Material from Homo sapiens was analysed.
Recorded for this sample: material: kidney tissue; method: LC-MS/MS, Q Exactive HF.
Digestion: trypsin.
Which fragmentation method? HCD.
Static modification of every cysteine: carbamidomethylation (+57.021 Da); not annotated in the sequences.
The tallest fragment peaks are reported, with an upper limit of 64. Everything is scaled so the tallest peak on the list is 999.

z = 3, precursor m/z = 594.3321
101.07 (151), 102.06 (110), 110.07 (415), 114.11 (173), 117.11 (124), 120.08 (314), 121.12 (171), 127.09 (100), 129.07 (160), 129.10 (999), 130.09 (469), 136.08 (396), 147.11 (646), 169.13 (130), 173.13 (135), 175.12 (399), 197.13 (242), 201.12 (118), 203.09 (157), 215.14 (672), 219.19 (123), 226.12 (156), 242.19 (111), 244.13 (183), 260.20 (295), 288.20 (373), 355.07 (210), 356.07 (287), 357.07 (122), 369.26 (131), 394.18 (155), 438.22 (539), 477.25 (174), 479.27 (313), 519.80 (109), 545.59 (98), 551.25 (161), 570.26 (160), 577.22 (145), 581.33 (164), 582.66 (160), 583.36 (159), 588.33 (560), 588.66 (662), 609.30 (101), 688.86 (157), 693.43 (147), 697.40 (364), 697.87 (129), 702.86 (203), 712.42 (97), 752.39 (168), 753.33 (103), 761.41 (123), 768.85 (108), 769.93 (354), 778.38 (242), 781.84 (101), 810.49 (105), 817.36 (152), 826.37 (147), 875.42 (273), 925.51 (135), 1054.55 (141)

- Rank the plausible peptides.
  EIDKLKEDINSHVIK - confident

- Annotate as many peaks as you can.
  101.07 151 none
102.06 110 a1
110.07 415 H immonium
114.11 173 none
117.11 124 none
120.08 314 none
121.12 171 none
127.09 100 none
129.07 160 none
129.10 999 y1-H2O
130.09 469 y1-NH3
136.08 396 none
147.11 646 y1
169.13 130 none
173.13 135 none
175.12 399 none
197.13 242 none
201.12 118 none
203.09 157 none
215.14 672 a2
219.19 123 none
226.12 156 none
242.19 111 y2-H2O
244.13 183 internal DK
260.20 295 y2
288.20 373 none
355.07 210 none
356.07 287 none
357.07 122 none
369.26 131 none
394.18 155 none
438.22 539 none
477.25 174 b8-H2O++
479.27 313 none
519.80 109 none
545.59 98 none
551.25 161 none
570.26 160 none
577.22 145 none
581.33 164 b5-H2O
582.66 160 none
583.36 159 y5
588.33 560 prec-H2O+++
588.66 662 prec-NH3+++
609.30 101 none
688.86 157 none
693.43 147 none
697.40 364 y6
697.87 129 none
702.86 203 b12-H2O++
712.42 97 y12++
752.39 168 b13-H2O++
753.33 103 none
761.41 123 b13++
768.85 108 none
769.93 354 y13++
778.38 242 none
781.84 101 none
810.49 105 y7
817.36 152 none
826.37 147 none
875.42 273 none
925.51 135 y8
1054.55 141 y9